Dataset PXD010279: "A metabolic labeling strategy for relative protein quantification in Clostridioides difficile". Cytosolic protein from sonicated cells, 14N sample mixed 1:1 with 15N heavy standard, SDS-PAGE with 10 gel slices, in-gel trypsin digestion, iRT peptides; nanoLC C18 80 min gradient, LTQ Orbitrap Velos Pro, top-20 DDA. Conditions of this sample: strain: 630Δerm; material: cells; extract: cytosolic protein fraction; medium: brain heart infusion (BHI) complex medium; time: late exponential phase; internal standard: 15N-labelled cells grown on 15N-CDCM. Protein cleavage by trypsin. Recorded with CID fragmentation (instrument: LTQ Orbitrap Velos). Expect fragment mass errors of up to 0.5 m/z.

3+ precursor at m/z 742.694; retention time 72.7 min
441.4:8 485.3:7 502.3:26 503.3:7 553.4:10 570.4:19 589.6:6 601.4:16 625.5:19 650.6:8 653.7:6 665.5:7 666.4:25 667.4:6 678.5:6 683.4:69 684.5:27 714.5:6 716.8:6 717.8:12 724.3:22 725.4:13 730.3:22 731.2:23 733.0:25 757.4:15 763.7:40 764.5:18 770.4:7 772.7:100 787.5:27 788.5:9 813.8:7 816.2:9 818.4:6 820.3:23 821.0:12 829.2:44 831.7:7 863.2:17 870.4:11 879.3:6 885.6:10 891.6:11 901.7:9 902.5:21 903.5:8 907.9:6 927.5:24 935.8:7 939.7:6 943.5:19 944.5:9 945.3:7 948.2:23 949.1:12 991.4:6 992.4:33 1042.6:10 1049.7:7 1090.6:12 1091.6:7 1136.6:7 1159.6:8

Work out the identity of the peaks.
ion	m/z
y5	502.3
y6	601.4
y7	730.3
y8	787.5
y9	902.5
y10	1049.7
y11	1136.6
y12^2	650.6
y13^2	724.3
y14^2	772.7
y15^2	829.2
y17^2	935.8
b6	570.4
b7	683.4
b9	927.5
b10	1090.6
b11^2	589.6
b16^2	863.2
b17^2	891.6
b19^2	992.4
y5-17	485.3
y8-17	770.4
b6-17	553.4
b7-18	665.5
b7-17	666.4
b11-18	1159.6
b18-18^2	939.7
y5 13C	503.3
b7-17 13C	667.4
b7 13C	684.5
y8 13C	788.5
y9 13C	903.5
b10 13C	1091.6

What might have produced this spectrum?
LGGENVLPFYSFDGEVGNSPK [near certain, 99%]

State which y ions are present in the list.
y5, y6, y7, y8, y9, y10, y11, y12, y13, y14, y15 and y17.

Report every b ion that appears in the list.
b6, b7, b9, b10, b11, b16, b17 and b19.

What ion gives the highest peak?
The ion y14^2 gives the peak at m/z 772.7; it corresponds to the last 14 residues (PFYSFDGEVGNSPK), charge 2+.

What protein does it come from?
Bifunctional carbon monoxide dehydrogenase/acetyl-CoA synthase, subunit delta (CD630_07250, Q189S1), residues 28 to 48.